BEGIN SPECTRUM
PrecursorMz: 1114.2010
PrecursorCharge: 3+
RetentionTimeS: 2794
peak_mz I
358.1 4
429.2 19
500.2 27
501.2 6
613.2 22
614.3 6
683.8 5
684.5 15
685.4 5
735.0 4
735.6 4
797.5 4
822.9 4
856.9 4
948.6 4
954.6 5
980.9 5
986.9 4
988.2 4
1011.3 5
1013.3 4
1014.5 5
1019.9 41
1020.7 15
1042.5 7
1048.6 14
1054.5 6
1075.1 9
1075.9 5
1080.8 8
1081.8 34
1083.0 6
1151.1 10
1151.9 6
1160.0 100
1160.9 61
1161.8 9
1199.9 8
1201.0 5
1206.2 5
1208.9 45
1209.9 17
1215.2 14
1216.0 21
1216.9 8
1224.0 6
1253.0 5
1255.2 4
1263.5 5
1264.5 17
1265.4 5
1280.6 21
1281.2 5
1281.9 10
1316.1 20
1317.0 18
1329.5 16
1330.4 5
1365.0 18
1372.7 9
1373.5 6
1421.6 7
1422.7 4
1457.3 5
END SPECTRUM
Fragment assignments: b3 358.1 | b4 429.2 | b5 500.2 | b5 isotope 501.2 | b6 613.2 | b6 isotope 614.3 | b7 684.5 | b7 isotope 685.4 | y14^2+ 735.0 | b8 797.5 | y9 954.6 | y21^2+ 1019.9 | precursor-98^3+ 1081.8 | y24^2+ 1160.0 | y25^2+ 1208.9 | y27-98^2+ 1280.6 | y28-98^2+ 1316.1 | y27^2+ 1329.5 | y28^2+ 1365.0 | a14 or y29-98^2+ 1372.7
Plausible peptides:
1. [+42.0106]-ADEAALALQPGGS[+79.9663]PSAAGADREAASSPAGEPLRK (80%)

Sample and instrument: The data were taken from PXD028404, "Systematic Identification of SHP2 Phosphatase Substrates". Taxon: Homo sapiens. The study identifies direct substrates of the tyrosine phosphatase SHP2 (PTPN11) by combining three phosphoproteomic experiments in SHP2-knockout HEK293 cells re-expressing wild-type or substrate-trapping (C459S/D425A) SHP2 after EGF stimulation. The experiments are pull-down of the trapping mutant complex, global phosphotyrosine profiling, and an in vitro dephosphorylation assay of vanadate-released trapped substrates. DOK1 pull-downs were used for validation. Sample conditions: strain: HEK293 SHP2 knockout; material: cells; genotype: wild-type SHP2; treatment: EGF. Protein cleavage by trypsin. For these measurements the instrument was LTQ Orbitrap Velos and fragmentation was done by CID. Fragment masses are of low resolution, good to about 0.5 m/z.